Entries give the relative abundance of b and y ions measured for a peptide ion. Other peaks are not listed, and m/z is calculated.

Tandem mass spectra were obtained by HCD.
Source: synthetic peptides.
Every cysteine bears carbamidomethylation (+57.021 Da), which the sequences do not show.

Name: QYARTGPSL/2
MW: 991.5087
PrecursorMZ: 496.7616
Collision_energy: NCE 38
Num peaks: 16
132.102 31 y1
219.134 5 y2
292.129 3 b2
316.187 19 y3
363.166 1 b3
373.208 5 y4
387.698 4 b7++
431.214 53 b8++
474.256 8 y5
519.267 3 b4
630.357 15 y6
677.337 11 b6
701.394 100 y7
774.389 1 b7
861.421 5 b8
864.457 33 y8

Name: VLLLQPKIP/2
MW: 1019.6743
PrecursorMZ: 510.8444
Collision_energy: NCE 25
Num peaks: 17
116.071 81 y1
213.160 59 b2
229.155 9 y2
326.244 39 b3
396.771 5 b7++
404.768 12 y7++
439.328 11 b4
453.313 8 b8++
454.302 47 y4
461.310 6 y8++
567.386 13 b5
582.361 22 y5
695.445 32 y6
792.534 14 b7
808.529 60 y7
905.618 100 b8
921.613 8 y8

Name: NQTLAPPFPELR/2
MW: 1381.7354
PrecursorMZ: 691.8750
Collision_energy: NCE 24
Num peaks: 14
243.109 22 b2
288.203 1 y2
344.156 8 b3
417.246 2 y3
428.240 9 y7++
457.241 7 b4
514.298 4 y4
528.278 20 b5
758.420 4 y6
855.472 100 y7
869.452 2 b8
926.509 32 y8
1039.594 12 y9
1140.641 18 y10

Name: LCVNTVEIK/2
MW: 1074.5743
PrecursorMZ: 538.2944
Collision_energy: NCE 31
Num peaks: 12
147.113 17 y1
260.197 22 y2
274.122 67 b2
373.190 6 b3
389.239 21 y3
481.752 15 y8++
488.308 10 y4
589.356 15 y5
703.398 54 y6
802.467 100 y7
816.392 3 b7
962.498 38 y8

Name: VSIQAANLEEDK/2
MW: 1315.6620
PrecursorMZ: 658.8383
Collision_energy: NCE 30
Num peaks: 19
147.113 5 y1
187.108 20 b2
262.140 10 y2
300.192 4 b3
391.182 11 y3
428.250 5 b4
499.287 4 b5
509.246 8 y9++
520.225 15 y4
565.788 10 y10++
609.304 1 y11++
633.309 11 y5
747.352 21 y6
797.452 2 b8
818.389 51 y7
889.426 100 y8
1017.485 49 y9
1130.569 13 y10
1217.601 14 y11

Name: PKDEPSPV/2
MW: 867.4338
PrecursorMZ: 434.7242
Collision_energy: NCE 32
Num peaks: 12
118.086 3 y1
215.139 100 y2
226.155 9 b2
284.142 3 b5++
302.171 2 y3
327.658 4 b6++
341.182 9 b3
376.185 7 b7++
470.225 15 b4
567.277 6 b5
654.309 27 b6
771.388 1 y7

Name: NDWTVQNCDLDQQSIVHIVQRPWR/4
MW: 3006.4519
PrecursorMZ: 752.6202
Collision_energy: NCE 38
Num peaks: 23
175.119 53 y1
230.077 61 b2
416.156 51 b3
421.243 12 y6++
458.251 42 y3
477.785 14 y7++
517.204 17 b4
546.315 47 y8++
595.849 43 y9++
614.352 6 y4
616.273 5 b5
652.391 26 y10++
695.907 83 y11++
742.411 8 y5
759.936 45 y12++
823.966 100 y13++
841.479 12 y6
881.479 62 y14++
938.021 43 y15++
954.563 8 y7
995.534 32 y16++
1091.622 13 y8
1190.691 5 y9

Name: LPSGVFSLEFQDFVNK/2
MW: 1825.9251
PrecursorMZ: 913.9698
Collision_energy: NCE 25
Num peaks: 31
147.113 14 y1
211.144 24 b2
261.156 69 y2
298.176 17 b3
355.198 16 b4
360.224 25 y3
454.266 78 b5
507.293 41 y4
601.334 40 b6
622.320 22 y5
687.340 2 y11++
688.366 16 b7
750.378 17 y6
801.451 16 b8
808.901 3 y14++
857.428 100 y15++
897.446 43 y7
930.493 23 b9
1026.489 43 y8
1077.562 8 b10
1139.573 23 y9
1205.620 7 b11
1226.605 52 y10
1320.647 18 b12
1373.674 70 y11
1467.715 7 b13
1472.742 6 y12
1529.763 10 y13
1566.784 8 b14
1616.796 21 y14
1680.827 3 b15

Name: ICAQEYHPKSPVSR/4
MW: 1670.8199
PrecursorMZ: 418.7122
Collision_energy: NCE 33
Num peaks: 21
175.119 12 y1
229.640 21 y4++
262.151 24 y2
274.122 9 b2
337.203 2 y6++
345.159 2 b3
361.219 17 y3
385.730 21 y7++
454.259 17 y8++
458.272 35 y4
520.253 2 y13+++
535.791 9 y9++
545.304 40 y5
600.312 19 y10++
602.260 2 b5
664.341 15 y11++
673.399 14 y6
699.860 13 y12++
770.452 100 y7
907.511 5 y8
1070.574 2 y9

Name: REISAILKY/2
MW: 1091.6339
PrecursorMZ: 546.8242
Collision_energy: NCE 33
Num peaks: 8
182.081 5 y1
310.176 36 y2
423.260 5 y3
486.267 2 b4
557.304 41 b5
670.388 95 b6
783.472 100 b7
911.567 5 b8

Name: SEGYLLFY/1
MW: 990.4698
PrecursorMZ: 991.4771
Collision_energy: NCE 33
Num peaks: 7
182.081 5 y1
217.082 40 b2
274.103 100 b3
329.150 47 y2
437.167 83 b4
550.251 70 b5
663.335 21 b6

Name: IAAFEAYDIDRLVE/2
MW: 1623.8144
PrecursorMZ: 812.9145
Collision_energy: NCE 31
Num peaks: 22
148.060 8 y1
185.128 100 b2
247.129 12 y2
256.166 91 b3
403.234 10 b4
516.314 22 y4
532.277 12 b5
603.314 8 b6
631.341 23 y5
633.312 15 b11++
744.425 39 y6
859.452 55 y7
881.404 2 b8
1022.515 75 y8
1093.552 89 y9
1222.595 65 y10
1265.616 14 b11
1369.663 32 y11
1378.700 9 b12
1440.701 28 y12
1477.769 2 b13
1511.738 11 y13